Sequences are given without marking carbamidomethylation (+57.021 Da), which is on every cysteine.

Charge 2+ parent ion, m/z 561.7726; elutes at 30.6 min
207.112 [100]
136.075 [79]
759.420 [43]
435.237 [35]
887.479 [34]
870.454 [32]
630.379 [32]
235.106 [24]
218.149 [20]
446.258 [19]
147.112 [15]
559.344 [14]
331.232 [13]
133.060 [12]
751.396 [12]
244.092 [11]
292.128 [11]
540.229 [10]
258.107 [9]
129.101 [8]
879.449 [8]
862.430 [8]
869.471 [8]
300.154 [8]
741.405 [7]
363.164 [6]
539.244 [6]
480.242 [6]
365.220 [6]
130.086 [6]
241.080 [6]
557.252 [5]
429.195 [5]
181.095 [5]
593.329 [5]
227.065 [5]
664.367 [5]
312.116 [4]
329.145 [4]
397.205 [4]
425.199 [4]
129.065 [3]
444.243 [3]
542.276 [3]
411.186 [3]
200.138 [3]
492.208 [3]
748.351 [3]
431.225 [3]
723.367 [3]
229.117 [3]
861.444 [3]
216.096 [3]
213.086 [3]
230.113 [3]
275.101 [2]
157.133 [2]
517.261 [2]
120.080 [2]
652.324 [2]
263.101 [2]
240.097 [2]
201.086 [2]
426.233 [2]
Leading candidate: DQQSALDFAK
Estimated probability: 99%
Alternatives: n/a
Modifications: none
Chemical formula: C48H75N13O18
Error: -4.1 ppm
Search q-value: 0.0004
Protein match: DNA polymerase delta catalytic subunit (F10C2.4, P90829)
Ions assigned: 120.080 = imm F | 129.101 = y_1-H2O | 130.086 = y_1-NH3 | 147.112 = y_1 | 200.138 = y_2-H2O | 216.096 = a_2 | 218.149 = y_2 | 227.065 = b_2-NH3 | 244.092 = b_2 | 365.220 = y_3 | 431.225 = y_8-H2O 2+ | 480.242 = y_4 | 593.329 = y_5 | 664.367 = y_6 | 751.396 = y_7 | 861.444 = y_8-H2O | 862.430 = y_8-NH3 | 879.449 = y_8

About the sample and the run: The origin of the sample is Caenorhabditis elegans. Recorded for this sample: material: embryos; treatment: heat stress (26 °C); extract: GFP-Trap immunoprecipitation. Cleaved with trypsin. Spectra from Orbitrap Exploris 480, fragmentation method HCD.